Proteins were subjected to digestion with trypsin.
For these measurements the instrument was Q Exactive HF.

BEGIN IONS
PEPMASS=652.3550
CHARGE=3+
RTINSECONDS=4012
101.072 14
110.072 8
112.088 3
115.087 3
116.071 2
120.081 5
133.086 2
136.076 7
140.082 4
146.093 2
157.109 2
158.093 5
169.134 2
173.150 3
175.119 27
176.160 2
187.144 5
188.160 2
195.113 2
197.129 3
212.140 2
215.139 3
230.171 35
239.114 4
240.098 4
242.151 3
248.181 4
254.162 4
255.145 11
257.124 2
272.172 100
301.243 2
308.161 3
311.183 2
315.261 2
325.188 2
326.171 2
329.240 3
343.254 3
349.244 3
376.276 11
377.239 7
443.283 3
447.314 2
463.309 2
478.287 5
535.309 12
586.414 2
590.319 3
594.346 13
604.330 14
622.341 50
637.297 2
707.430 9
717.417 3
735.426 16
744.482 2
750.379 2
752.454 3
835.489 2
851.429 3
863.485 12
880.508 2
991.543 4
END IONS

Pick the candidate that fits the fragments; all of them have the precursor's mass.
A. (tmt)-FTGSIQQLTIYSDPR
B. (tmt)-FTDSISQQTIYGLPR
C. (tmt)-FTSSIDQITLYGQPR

Answer: A ((tmt)-FTGSIQQLTIYSDPR). For the b and y ions, the match counts are 12 for A, 4 for B and 4 for C.

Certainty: 0.99
Marked peaks: 272.172 (y2), 622.341 (b4), 230.171 (whole tag), 175.119 (y1), 735.426 (b5), 101.072 (imm(Q)), 604.330 (b4-H2O), 594.346 (a4), 863.485 (b6), 535.309 (b3), 255.145 (y2-NH3), 707.430 (a5), 377.239 (b1), 136.076 (imm(Y)), 120.081 (imm(F)), 187.144 (LT-CO internal), 158.093 (y1-NH3), 478.287 (b2), 254.162 (y2-H2O), 991.543 (b7), 851.429 (y7), 717.417 (b5-H2O), 197.129 (LT-H2O internal), 112.088 (imm(R-NH3)), 242.151 (IQ internal), 349.244 (a1), 215.139 (LT internal), 637.297 (y5), 835.489 (a6), 750.379 (y6), 257.124 (QQ internal), 157.109 (y1-H2O)